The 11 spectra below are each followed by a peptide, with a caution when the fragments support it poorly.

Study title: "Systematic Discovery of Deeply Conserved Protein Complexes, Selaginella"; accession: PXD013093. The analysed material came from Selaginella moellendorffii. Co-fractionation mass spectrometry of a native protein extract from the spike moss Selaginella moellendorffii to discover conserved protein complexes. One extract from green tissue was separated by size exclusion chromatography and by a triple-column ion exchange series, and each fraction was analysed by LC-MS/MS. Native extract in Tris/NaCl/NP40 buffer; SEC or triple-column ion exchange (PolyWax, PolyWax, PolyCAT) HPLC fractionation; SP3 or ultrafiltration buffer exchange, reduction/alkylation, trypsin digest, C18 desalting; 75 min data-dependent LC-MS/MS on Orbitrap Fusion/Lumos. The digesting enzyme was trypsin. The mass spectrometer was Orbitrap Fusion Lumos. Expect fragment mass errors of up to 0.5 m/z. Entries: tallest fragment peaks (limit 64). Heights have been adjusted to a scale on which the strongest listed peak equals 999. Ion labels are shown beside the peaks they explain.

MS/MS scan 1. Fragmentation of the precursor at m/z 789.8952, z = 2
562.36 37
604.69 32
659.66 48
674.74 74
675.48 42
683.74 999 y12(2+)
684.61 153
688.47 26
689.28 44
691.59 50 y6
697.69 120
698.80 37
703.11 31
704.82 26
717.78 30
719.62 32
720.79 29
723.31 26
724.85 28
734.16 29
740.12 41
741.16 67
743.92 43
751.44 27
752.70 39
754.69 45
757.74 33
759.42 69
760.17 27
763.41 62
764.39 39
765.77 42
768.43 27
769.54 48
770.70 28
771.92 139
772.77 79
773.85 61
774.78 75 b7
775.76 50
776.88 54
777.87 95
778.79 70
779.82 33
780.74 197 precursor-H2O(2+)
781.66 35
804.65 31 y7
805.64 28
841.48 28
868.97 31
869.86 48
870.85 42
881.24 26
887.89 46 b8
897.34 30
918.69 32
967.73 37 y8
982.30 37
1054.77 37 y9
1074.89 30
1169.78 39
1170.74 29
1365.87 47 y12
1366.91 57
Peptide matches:
1. VLPVDSYLENGSER with an M+1 precursor	0.99
Molecular formula: C68H108N18O25 | Calculated monoisotopic mass: 1576.7733 Da | Taxon: Selaginella moellendorffii | Neutral mass: 1577.776 Da (M+1 peak)

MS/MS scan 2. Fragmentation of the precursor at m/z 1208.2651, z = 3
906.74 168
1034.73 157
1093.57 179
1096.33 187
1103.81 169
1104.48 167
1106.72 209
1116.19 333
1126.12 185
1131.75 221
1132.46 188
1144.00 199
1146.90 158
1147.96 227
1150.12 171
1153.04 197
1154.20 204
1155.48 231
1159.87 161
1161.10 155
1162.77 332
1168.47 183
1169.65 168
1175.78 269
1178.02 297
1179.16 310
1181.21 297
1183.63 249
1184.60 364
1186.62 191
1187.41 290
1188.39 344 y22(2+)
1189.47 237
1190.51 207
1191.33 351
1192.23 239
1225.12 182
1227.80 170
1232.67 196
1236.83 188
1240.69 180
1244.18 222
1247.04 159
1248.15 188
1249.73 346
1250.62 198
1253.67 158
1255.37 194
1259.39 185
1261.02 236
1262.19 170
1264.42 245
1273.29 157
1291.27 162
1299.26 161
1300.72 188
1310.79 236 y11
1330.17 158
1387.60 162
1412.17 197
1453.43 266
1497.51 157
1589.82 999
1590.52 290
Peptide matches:
1. FETLGLNVNEEEIFASSFAAAAYLQSINFPSNK with an M+1 precursor	0.35
2. FETLGLN[Deamidated]VNEEEIFASSFAAAAYLQSINFPSNK	0.05
3. FETLGLNVN[Deamidated]EEEIFASSFAAAAYLQSINFPSNK	0.05
The 1 Da shift has two readings: isotope or deamidation.
Neutral mass: 3621.773 Da (M+1 peak)

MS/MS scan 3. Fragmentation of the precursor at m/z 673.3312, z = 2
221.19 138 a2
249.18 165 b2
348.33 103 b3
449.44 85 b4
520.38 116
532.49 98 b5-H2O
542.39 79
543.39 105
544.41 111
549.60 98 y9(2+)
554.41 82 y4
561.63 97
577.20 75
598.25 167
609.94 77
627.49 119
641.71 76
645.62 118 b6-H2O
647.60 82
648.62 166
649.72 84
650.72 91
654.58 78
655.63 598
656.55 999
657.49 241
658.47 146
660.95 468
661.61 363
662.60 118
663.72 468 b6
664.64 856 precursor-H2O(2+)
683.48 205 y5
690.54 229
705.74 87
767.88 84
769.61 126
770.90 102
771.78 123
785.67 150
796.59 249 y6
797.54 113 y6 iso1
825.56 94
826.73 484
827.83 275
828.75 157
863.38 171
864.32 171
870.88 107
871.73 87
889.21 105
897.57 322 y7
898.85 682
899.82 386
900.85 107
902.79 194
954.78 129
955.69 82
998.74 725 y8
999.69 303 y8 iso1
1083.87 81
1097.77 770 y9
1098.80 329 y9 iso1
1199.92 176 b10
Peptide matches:
1. TFVTTLEDEYK	0.99
Molecular formula: C61H92N12O22 | Calculated monoisotopic mass: 1344.6449 Da | Neutral mass: 1344.648 Da

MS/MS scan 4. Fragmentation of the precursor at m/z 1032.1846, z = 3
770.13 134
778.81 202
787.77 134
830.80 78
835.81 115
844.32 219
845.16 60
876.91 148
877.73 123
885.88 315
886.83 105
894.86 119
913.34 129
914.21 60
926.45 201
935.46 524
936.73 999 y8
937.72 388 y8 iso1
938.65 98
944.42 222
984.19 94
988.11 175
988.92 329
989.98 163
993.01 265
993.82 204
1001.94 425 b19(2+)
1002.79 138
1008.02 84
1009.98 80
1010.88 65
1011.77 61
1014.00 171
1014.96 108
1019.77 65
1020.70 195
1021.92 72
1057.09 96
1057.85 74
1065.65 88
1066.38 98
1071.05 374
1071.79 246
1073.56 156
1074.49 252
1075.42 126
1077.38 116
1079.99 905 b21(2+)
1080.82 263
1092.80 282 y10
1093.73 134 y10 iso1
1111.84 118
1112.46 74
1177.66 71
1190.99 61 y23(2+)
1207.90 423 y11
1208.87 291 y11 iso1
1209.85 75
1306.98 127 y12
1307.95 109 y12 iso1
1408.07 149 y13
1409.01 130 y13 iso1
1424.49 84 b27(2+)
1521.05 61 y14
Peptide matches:
1. Q[Deamidated]IEDLDHHAGVEASALTVDGVPVDTYITK	0.55
2. QIEDLDHHAGVEASALTVDGVPVDTYITK with an M+1 precursor	0.05
The 1 Da shift has two readings: isotope or deamidation.
Neutral mass: 3093.532 Da

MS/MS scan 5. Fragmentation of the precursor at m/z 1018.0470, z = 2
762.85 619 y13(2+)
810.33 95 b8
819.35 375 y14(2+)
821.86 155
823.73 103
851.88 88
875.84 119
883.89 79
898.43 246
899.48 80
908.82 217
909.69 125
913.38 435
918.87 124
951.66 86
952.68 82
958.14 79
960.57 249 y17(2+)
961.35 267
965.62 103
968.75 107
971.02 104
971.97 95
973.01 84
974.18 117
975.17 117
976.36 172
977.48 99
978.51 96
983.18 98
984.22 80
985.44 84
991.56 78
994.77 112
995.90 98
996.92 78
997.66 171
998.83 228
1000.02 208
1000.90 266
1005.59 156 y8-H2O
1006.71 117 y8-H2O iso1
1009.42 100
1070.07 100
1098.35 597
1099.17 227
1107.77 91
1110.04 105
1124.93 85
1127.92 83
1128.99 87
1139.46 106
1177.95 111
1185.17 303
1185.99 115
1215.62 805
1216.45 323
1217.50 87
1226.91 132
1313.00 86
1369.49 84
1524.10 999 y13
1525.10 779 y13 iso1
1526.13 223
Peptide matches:
1. N[Deamidated]GLLLPNSTTDQELLHIR	0.25
2. NGLLLPN[Deamidated]STTDQELLHIR	0.15
The peaks do not settle the modification site.
Neutral mass: 2034.079 Da

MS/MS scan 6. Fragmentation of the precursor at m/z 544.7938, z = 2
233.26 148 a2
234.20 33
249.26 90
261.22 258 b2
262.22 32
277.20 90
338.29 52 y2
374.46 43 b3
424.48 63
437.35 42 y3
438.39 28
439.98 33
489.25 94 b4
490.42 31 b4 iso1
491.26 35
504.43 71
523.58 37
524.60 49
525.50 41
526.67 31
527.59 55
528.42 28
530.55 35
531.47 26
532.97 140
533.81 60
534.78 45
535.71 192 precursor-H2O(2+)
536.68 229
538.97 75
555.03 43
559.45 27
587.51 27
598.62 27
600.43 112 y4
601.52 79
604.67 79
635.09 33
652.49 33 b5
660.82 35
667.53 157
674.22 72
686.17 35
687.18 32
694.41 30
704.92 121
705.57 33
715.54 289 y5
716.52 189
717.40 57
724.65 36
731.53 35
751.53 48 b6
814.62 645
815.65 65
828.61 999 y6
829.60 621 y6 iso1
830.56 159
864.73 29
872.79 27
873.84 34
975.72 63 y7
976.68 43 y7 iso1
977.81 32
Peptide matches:
1. IFIDYVYR	0.99
Molecular formula: C54H77N11O13 | Calculated monoisotopic mass: 1087.5702 Da | Taxon: Selaginella moellendorffii | Neutral mass: 1087.573 Da

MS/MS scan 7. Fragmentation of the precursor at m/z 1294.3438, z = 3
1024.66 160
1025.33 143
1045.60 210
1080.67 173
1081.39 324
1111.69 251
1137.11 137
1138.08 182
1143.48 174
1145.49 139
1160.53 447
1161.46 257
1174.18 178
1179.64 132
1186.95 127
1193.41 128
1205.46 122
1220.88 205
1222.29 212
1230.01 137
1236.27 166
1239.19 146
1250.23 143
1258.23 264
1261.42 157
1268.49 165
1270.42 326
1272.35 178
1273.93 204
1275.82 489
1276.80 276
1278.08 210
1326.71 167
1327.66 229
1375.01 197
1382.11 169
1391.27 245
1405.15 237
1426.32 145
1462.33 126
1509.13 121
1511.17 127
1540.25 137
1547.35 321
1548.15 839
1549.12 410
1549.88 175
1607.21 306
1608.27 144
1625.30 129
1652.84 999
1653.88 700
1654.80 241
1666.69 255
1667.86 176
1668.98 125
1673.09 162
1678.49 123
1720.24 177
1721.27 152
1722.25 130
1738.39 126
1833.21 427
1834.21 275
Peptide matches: no reliable match
Neutral mass: 3880.010 Da

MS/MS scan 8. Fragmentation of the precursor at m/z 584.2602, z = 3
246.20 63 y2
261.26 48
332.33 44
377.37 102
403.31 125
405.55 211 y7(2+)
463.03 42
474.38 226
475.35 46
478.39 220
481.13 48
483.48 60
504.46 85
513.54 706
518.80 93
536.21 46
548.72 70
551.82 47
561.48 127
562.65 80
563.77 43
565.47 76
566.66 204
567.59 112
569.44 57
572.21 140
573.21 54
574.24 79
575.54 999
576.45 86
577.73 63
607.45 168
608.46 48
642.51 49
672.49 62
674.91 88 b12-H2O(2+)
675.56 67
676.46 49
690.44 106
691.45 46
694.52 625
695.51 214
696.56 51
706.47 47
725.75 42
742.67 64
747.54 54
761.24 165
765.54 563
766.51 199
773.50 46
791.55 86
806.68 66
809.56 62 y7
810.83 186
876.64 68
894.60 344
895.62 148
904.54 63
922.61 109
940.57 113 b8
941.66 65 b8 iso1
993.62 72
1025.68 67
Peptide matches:
1. HQLDAMEDPEEAHAR with an M+2 precursor	0.45
2. MNDEADRSAGEAESLR	0.05
Another sequence also explains some of the peaks.
Neutral mass: 1749.759 Da (M+2 peak)

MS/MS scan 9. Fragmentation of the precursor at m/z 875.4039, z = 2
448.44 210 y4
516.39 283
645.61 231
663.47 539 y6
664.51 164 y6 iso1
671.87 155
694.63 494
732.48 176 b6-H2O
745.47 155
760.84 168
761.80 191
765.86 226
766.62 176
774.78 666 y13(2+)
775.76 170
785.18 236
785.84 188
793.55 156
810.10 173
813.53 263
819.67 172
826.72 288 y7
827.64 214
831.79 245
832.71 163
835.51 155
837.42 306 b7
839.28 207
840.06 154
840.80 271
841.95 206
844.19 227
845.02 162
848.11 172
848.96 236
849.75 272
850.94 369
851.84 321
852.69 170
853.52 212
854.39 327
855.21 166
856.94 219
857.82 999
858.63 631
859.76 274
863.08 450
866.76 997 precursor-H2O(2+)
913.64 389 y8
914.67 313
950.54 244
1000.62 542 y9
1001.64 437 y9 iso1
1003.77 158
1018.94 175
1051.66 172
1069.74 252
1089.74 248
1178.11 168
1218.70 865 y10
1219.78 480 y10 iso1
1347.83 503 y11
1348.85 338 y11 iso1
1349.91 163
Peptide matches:
1. AMTVEW[Dioxidation]SSYSQSLTK	0.90
Molecular formula: C75H116N18O28S | Calculated monoisotopic mass: 1748.7927 Da | Neutral mass: 1748.793 Da

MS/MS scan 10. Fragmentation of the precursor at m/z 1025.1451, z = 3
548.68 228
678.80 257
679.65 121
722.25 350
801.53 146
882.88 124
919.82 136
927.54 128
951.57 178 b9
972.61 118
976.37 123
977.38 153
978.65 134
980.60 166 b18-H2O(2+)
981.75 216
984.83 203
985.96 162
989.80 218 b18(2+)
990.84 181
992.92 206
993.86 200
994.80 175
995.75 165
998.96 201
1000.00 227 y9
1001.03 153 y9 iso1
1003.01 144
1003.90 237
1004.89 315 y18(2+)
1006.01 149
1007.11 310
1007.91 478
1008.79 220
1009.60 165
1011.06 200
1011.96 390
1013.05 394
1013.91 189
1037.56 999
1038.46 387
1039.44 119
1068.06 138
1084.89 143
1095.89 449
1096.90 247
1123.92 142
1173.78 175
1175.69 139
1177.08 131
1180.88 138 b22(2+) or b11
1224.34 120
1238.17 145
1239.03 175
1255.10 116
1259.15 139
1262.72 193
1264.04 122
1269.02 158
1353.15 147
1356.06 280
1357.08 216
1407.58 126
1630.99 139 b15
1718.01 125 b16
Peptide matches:
1. NTGYEDGDVNDETGYSPYPGN[Deamidated]INQLVLK	0.25
2. NTGYEDGDVN[Deamidated]DETGYSPYPGNINQLVLK	0.15
3. NTGYEDGDVNDETGYSPYPGNIN[Deamidated]QLVLK	0.10
4. NTGYEDGDVNDETGYSPYPGNINQLVLK with an M+1 precursor	0.05
The 1 Da shift has two readings: isotope or deamidation.
Neutral mass: 3072.413 Da

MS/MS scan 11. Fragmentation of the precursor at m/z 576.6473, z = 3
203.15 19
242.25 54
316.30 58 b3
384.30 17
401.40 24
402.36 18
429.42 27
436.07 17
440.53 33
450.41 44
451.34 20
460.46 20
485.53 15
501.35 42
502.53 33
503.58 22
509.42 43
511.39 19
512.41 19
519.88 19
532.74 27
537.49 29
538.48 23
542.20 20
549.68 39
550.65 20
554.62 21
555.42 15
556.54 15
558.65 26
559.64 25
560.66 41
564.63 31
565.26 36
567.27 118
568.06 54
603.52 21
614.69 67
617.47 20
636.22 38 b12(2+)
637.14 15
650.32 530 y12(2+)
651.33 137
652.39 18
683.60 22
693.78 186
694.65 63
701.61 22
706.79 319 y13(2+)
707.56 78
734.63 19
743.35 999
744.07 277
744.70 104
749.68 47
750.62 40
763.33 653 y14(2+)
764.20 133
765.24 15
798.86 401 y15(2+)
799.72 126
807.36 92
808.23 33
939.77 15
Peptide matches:
1. MALIAEEVGHYGVIPK with an M+1 precursor	0.99
Molecular formula: C79H127N19O22S | Calculated monoisotopic mass: 1725.9124 Da | Neutral mass: 1726.920 Da (M+1 peak)